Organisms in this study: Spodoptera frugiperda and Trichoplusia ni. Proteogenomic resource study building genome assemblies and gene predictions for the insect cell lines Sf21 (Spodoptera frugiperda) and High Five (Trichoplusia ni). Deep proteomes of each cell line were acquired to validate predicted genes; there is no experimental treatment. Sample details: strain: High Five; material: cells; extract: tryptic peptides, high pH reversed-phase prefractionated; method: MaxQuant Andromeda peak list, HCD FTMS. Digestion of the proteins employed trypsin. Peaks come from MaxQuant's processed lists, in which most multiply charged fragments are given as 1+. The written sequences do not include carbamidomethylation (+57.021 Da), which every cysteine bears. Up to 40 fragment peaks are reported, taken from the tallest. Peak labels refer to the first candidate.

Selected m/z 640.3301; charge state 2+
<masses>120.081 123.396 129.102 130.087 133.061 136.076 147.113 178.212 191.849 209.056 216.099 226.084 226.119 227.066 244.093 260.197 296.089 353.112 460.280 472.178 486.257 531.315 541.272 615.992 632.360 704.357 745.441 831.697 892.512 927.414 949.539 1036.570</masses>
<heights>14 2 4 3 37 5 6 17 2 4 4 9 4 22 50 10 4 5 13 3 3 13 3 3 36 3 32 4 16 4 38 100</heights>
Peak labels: 147.113 is y1 +K | 260.197 is y2 +L | 460.280 is y4 +AE | 531.315 is y5 +A | 632.360 is y6 +T | 745.441 is y7 +I | 892.512 is y8 +F | 949.539 is y9 +G | 1036.570 is y10 +S | 244.093 is b2 +DQ | 129.102 is y1-H2O | 130.087 is y1-NH3 | 226.084 is b2-H2O | 227.066 is b2-NH3 | 216.099 is a2 | 120.081 is Imm-F
Ranking:
* DQSGFITAAELK 0.99
Modified residues: none
Molecular formula: C56H90N14O20
Calculated mass: 1278.6456 Da
Precursor error: +0.1 ppm
Bond coverage: 9 of 11
From protein: Peflin isoform X1 (LOC113504495, A0A7E5WR39)
Residues: 195-206
Taxon: Trichoplusia ni
Neutral mass: 1278.646 Da